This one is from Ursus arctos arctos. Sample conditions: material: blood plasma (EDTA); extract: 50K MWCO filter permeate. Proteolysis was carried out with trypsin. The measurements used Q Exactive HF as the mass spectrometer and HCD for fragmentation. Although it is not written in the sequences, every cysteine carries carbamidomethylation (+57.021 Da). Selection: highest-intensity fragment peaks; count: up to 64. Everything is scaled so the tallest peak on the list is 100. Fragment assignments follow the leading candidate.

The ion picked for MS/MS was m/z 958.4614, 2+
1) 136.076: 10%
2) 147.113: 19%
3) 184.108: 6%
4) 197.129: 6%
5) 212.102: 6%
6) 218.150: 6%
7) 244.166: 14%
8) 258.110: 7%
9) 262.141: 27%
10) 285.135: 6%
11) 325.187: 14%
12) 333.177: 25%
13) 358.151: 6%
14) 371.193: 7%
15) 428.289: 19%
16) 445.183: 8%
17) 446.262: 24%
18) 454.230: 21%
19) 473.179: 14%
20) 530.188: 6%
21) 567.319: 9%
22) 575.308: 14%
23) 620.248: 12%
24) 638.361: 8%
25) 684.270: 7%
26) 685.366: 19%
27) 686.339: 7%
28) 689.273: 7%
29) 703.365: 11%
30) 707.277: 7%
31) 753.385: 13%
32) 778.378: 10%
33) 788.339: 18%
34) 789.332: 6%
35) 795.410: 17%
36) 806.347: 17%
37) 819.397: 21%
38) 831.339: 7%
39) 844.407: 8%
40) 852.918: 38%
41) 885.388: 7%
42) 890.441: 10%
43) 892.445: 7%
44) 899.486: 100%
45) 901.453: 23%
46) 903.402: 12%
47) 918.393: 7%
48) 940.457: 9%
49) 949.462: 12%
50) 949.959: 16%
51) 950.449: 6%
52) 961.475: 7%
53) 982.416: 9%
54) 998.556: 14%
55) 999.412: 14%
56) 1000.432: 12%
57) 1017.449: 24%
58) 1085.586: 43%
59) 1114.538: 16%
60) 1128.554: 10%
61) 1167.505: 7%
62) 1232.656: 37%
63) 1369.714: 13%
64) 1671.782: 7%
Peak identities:
m/z 147.113: y1
m/z 262.141: y2
m/z 333.177: y3
m/z 446.262: y4
m/z 575.308: y5
m/z 703.365: y6
m/z 899.486: y8
m/z 998.556: y9
m/z 1085.586: y10
m/z 1232.656: y11
m/z 1369.714: y12
m/z 685.366: y12++
m/z 795.410: y14++
m/z 852.918: y15++
m/z 212.102: b2
m/z 684.270: b6
m/z 831.339: b7
m/z 1017.449: b9
m/z 686.339: y6-NH3
m/z 844.407: y15-NH3++
m/z 892.445: y16-H2O++
m/z 530.188: b5-NH3
m/z 184.108: a2
m/z 949.462: parent-H2O++
m/z 949.959: parent-NH3++
m/z 197.129: int VP
m/z 258.110: int QE
m/z 285.135: int HF
m/z 325.187: int PVQ
m/z 358.151: int GYH
m/z 371.193: int QEL
m/z 454.230: int PVQE
m/z 473.179: int N(+0.98)GYH
m/z 567.319: int PVQEL
m/z 136.076: imm. Y
Putative peptide: NPN(+0.98)GYHFSVPVQELADK
Probability: 98%
Competing matches: none in contention
Modifications: deamidation on N3
Molecular formula: C86H126N22O28
Mass error: -1.5 ppm
Bonds covered: 13 of 16
Precursor neutral mass: 1914.908 Da
Order taken from the database: N1-P2, G4-Y5, P10-V11